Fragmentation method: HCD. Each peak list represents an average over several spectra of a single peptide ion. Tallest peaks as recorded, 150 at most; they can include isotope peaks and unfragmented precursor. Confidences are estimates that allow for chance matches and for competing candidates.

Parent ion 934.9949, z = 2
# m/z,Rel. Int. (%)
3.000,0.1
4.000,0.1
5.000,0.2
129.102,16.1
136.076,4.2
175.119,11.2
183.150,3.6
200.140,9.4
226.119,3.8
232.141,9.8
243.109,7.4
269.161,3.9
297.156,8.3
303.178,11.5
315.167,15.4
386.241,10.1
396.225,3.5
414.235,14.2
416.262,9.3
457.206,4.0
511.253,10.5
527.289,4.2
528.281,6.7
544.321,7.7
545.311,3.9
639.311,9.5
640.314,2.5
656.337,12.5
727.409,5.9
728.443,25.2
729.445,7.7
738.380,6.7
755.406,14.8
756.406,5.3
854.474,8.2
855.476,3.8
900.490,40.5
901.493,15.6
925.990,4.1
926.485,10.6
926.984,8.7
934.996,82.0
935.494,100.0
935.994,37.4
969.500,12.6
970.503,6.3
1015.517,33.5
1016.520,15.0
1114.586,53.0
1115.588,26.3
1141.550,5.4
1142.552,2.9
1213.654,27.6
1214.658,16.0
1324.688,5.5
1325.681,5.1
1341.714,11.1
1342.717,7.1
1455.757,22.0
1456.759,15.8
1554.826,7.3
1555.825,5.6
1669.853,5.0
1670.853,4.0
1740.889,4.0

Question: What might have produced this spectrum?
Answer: KADVNQVVDGDALQLAGR, secure, 99%

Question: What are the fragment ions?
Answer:
mz,ion
175.119,y(1)
232.141,y(2)
303.178,y(3)
416.262,y(4)
544.321,y(5)
728.443,y(7)
900.490,y(9)
1015.517,y(10)
1114.586,y(11)
1213.654,y(12)
1341.714,y(13)
1455.757,y(14)
1554.826,y(15)
1669.853,y(16)
1740.889,y(17)
200.140,b(2)
315.167,b(3)
414.235,b(4)
528.281,b(5)
656.337,b(6)
755.406,b(7)
854.474,b(8)
969.500,b(9)
1141.550,b(11)
527.289,y(5)-NH3
1324.688,y(13)-NH3
297.156,b(3)-H2O
396.225,b(4)-H2O
511.253,b(5)-NH3
639.311,b(6)-NH3
738.380,b(7)-NH3
386.241,a(4)
727.409,a(7)
925.990,parent-H2O(2+)
926.485,parent-NH3(2+)
934.996,parent(2+)
243.109,int(NQ)
457.206,int(DVNQ)
640.314,b(6)-NH3 iso1
729.445,y(7) iso1
756.406,b(7) iso1
855.476,b(8) iso1
901.493,y(9) iso1
926.984,parent-NH3(2+) iso1
935.494,parent(2+) iso1
935.994,parent(2+) iso2
970.503,b(9) iso1
1016.520,y(10) iso1
1115.588,y(11) iso1
1142.552,b(11) iso1
1214.658,y(12) iso1
1325.681,y(13)-NH3 iso1
1342.717,y(13) iso1
1456.759,y(14) iso1
1555.825,y(15) iso1
1670.853,y(16) iso1

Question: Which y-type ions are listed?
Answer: y1, y2, y3, y4, y5, y7, y9, y10, y11, y12, y13, y14, y15, y16 and y17.

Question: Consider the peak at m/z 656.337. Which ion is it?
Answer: Peak at m/z 656.337, assigned b(6): the first 6 residues (KADVNQ), charge 1+.

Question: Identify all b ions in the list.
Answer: b2, b3, b4, b5, b6, b7, b8, b9 and b11.

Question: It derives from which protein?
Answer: tRNA pseudouridine synthase D (truD, Q57261), residues 213 to 230.